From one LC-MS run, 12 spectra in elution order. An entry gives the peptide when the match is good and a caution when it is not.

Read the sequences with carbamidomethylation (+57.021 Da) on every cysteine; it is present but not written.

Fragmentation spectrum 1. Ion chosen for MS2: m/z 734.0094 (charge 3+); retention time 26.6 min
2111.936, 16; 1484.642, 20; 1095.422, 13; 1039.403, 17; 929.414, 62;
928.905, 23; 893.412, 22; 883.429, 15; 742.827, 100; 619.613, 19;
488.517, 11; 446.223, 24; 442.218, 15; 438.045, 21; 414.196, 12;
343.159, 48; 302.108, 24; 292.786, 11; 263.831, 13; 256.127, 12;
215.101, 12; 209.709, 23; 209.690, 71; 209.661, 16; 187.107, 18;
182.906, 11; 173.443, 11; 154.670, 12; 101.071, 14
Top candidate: VDQATTVPEDESSEHKPSDK via the M+1 peak (90%)
Ion assignments:
y4 446.22
y13 1484.64
y13++ 742.83
y16++ 893.41
b2 215.10
b3 343.16
b4 414.20
a2 187.11
imm(Q) 101.07

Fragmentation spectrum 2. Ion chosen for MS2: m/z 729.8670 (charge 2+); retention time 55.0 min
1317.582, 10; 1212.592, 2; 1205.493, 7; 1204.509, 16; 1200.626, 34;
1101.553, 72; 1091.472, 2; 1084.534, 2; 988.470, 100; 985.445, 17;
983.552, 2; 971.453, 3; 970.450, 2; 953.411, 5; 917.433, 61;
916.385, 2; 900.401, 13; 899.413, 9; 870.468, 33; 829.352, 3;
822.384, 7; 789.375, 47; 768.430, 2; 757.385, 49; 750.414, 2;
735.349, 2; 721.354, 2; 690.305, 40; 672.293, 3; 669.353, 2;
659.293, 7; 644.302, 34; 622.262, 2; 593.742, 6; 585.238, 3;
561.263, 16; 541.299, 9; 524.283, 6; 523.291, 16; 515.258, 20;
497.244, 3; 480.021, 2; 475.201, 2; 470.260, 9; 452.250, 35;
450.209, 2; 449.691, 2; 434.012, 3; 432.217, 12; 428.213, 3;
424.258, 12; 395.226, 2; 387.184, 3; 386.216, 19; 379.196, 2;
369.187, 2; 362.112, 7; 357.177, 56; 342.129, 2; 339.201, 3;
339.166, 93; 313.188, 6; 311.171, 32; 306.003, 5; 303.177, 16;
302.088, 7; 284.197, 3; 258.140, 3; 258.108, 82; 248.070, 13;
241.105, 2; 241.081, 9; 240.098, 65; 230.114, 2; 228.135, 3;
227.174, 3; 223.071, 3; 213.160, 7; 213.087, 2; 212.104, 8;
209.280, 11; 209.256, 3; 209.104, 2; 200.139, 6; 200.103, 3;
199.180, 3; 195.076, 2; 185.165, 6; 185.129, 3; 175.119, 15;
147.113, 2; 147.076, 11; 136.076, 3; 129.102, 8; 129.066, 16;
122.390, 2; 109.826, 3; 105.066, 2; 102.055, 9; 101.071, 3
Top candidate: EQVLAQVEEEQR via the M+1 peak (99%)
Ion assignments:
y1 175.12
y2 303.18
y3 432.22
y4 561.26
y5 690.31
y6 789.38
y7 917.43
y8 988.47
y9 1101.55
y10 1200.63
b2 258.11
b3 357.18
b4 470.26
b5 541.30
b6 669.35
b7 768.43
y5-H2O 672.29
y7-NH3 900.40
y9-NH3 1084.53
b2-H2O 240.10
b2-NH3 241.08
b3-H2O 339.17
b4-H2O 452.25
b5-H2O 523.29
b7-H2O 750.41
a1 102.06
a2 230.11
internal LA 185.13
internal VL-CO 185.17
internal AQ 200.10
internal QV-CO 200.14
internal VL 213.16
internal QV 228.14
internal VLA 284.20
internal LAQ 313.19
internal AQVE 428.21
imm(Q) 101.07

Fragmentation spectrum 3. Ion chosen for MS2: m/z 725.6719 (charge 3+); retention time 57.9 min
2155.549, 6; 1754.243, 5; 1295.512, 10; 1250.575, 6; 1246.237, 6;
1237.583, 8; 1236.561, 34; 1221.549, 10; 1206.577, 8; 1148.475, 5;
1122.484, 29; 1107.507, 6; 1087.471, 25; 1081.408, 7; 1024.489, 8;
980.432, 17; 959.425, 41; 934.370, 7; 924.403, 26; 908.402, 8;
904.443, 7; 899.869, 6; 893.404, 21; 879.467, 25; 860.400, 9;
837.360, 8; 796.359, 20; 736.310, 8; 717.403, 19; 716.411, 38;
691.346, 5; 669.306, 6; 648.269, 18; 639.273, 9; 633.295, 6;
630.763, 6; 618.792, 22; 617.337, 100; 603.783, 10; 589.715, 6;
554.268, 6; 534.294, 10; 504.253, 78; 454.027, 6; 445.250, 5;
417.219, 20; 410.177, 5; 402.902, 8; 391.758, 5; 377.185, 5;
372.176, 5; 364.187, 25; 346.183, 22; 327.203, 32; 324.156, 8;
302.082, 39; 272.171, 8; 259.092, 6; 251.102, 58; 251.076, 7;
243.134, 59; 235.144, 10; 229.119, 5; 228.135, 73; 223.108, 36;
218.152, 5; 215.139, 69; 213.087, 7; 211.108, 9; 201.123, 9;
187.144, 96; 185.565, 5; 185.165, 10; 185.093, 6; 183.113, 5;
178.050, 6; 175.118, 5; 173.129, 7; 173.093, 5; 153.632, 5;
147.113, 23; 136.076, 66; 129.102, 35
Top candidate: TISTKDEEDEM[+15.9949]YVLSAGNR via the M+1 peak (99%)
Ion assignments:
y1 175.12
y3 346.18
y4 417.22
y5 504.25
y6 617.34
y7 716.41
y8 879.47
y17++ 980.43
b2 215.14
b11++ 648.27
y11-CH4SO 1206.58
b11-H2O++ 639.27
a2 187.14
internal M[+15.9949]YV 410.18
imm(Y) 136.08

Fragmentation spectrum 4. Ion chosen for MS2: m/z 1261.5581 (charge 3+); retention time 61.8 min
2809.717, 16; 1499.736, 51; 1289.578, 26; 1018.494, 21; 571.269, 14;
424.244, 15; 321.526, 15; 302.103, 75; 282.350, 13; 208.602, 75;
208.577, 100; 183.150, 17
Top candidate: VGSGSDNACNESAGASM[+15.9949]VQTQDVPIAEADNNESNVVK via the M+2 peak (50%)
Ion assignments:
y9 1018.49
y12 1289.58
y14 1499.74

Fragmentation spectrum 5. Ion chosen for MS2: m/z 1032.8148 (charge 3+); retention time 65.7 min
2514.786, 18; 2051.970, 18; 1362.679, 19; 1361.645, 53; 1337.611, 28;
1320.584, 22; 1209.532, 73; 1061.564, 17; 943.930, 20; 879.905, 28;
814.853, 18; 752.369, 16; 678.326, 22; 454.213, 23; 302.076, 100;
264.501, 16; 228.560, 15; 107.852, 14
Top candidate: KQEMHSLTSQQESMIQSSDEISSDEIK via the M+1 peak (60%)
Ion assignments:
y6 678.33
y11 1209.53
y12 1337.61
b15++ 879.91
b16++ 943.93
y12-NH3 1320.58
b14-NH3++ 814.85

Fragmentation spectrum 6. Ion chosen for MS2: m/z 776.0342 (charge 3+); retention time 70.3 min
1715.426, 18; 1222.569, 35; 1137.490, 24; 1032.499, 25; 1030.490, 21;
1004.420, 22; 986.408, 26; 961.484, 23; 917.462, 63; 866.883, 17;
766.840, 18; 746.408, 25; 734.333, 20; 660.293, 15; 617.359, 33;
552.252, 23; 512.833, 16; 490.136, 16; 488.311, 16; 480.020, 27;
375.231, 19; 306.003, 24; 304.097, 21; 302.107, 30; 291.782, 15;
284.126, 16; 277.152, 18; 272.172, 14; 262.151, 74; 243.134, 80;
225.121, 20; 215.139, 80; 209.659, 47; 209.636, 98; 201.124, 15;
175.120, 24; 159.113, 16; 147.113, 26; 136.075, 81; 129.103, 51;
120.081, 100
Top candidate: ELHDSSTSFVSSSSQEELSLR via the M+1 peak (90%)
Ion assignments:
y1 175.12
y3 375.23
y4 488.31
y5 617.36
y6 746.41
y8 961.48
y11 1222.57
b2 243.13
b9 1004.42
b10++ 552.25
y9-H2O 1030.49
b2-H2O 225.12
b9-H2O 986.41
a2 215.14
imm(F) 120.08

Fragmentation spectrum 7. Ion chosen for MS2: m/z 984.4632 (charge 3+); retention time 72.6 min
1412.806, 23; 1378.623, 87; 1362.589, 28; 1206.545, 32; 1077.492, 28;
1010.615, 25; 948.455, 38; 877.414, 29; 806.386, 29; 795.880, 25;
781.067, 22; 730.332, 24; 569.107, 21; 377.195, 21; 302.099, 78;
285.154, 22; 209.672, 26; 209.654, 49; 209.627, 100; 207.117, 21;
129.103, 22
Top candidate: KKQGGDGNEEVSETITAEEAAEQATAMR via the M+1 peak (90%)
Ion assignments:
y3 377.20
y7 806.39
y8 877.41
y9 948.46
y10 1077.49
y11 1206.55
y13 1378.62
b2++ 129.10
b14++ 730.33

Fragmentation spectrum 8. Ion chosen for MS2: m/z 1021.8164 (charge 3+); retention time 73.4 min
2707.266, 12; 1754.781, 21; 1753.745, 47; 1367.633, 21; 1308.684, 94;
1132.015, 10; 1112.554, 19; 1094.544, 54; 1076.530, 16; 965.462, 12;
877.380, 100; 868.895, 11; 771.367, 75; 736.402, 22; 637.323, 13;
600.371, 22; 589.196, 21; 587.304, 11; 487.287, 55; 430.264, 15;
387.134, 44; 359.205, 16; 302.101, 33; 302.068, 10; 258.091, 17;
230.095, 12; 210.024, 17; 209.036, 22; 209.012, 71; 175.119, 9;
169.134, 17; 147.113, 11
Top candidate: IESGHIVTSSTPVPCESDSSFEDLGPVSK via the M+2 peak (90%)
Ion assignments:
y1 147.11
y4 430.26
y5 487.29
y6 600.37
y13 1367.63
y16 1753.75
y16++ 877.38
b6 637.32
b7 736.40
b11 1112.55
b13 1308.68
b11-H2O 1094.54
internal PC-CO 230.10
internal PC 258.09
internal PCE 387.13
internal PCESD 589.20

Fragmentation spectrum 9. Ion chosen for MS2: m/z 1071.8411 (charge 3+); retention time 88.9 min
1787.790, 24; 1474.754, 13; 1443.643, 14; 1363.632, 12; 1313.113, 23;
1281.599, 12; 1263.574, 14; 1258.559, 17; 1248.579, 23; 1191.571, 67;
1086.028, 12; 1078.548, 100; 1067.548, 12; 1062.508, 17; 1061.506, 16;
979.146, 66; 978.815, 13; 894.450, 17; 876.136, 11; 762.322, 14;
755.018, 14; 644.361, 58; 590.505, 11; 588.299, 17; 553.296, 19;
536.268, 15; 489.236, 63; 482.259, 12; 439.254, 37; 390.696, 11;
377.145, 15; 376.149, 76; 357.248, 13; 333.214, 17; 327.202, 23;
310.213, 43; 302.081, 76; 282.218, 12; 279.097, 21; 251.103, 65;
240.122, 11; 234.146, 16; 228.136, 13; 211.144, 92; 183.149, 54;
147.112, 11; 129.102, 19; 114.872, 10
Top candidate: DYPLVENPDGVLIADM[+15.9949]SSNFCSKPVDVSK via the M+1 peak (90%)
Species: Arabidopsis thaliana
Ion assignments:
y1 147.11
y2 234.15
y3 333.21
y6 644.36
y16 1787.79
y22++ 1191.57
y23++ 1248.58
y24++ 1313.11
y27+++ 978.82
b2 279.10
b3 376.15
b4 489.24
b5 588.30
y1-H2O 129.10
a2 251.10
internal PLV 310.21
internal PLVE 439.25
internal PDGVL 482.26
internal PLVEN 553.30
y27+++ M+1 979.15

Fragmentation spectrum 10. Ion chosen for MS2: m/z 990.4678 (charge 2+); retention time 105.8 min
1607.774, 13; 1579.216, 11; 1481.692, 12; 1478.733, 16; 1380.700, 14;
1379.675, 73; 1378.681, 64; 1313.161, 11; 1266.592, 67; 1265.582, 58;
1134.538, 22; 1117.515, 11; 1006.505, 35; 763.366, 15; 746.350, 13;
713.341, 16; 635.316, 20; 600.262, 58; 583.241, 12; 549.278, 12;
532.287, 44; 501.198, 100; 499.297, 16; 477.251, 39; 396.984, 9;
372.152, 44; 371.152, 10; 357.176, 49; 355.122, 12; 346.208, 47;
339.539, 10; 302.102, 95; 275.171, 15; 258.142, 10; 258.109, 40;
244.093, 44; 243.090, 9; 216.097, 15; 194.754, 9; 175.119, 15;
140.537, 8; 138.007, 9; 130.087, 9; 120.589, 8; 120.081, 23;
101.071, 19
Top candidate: NEQEVIMEELQSAMAQK via the M+2 peak (99%)
Ion assignments:
y2 275.17
y3 346.21
y4 477.25
y6 635.32
y7 763.37
y10 1134.54
y11 1265.58
y12 1378.68
b2 244.09
b3 372.15
b4 501.20
b5 600.26
b6 713.34
y1-NH3 130.09
y2-NH3 258.14
y7-NH3 746.35
y10-NH3 1117.52
b3-NH3 355.12
b5-NH3 583.24
a2 216.10
internal EQ 258.11
internal QEV 357.18
imm(Q) 101.07
y11 M+1 1266.59
y12 M+1 1379.68

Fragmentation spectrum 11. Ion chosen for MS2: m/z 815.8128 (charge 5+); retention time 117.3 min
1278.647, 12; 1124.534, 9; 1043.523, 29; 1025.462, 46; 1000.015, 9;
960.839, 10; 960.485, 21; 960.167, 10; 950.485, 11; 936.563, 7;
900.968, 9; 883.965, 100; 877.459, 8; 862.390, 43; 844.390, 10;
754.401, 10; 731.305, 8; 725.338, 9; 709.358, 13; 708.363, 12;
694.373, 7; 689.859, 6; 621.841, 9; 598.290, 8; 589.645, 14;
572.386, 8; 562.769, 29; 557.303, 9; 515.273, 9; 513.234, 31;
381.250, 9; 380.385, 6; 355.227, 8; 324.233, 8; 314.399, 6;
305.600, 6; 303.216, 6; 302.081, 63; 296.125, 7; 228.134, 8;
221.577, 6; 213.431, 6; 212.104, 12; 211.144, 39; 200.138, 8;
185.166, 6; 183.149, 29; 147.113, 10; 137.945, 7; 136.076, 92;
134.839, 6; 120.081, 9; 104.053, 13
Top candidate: NPAYSDTLYVAPLIGPDTVSTMPDQALEAFADHGIVKR via the M+2 peak (90%)
Ion assignments:
y2 303.22
y5 572.39
y6++ 355.23
y10++ 557.30
y11++ 621.84
y16++ 883.97
y16+++ 589.65
y18++ 1000.02
y19++ 1043.52
y27+++ 960.17
b2 212.10
b8 862.39
b9 1025.46
b10 1124.53
b7-H2O 731.31
b8-H2O 844.39
internal PL-CO 183.15
internal PL 211.14
internal VAPL 381.25
imm(M) 104.05
imm(F) 120.08
imm(Y) 136.08

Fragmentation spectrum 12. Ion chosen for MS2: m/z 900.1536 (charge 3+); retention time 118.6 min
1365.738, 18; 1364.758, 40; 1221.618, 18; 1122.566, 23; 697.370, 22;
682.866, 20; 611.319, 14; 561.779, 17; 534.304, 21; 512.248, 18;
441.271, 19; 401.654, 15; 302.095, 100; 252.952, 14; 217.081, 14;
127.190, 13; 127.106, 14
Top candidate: unknown

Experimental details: The sample was taken from Arabidopsis thaliana. Tissues homogenized, trypsin digested; full proteome fractionated by hydrophilic strong anion exchange (24 fractions), phosphopeptides IMAC-enriched and basic RP fractionated; native SEC (Superose 6, 80 fractions); DDA on Q Exactive HF. Sample conditions: strain: Columbia-0; genotype: wild type. Enzyme: trypsin. Fragmentation was carried out by HCD, with Q Exactive HF as the instrument.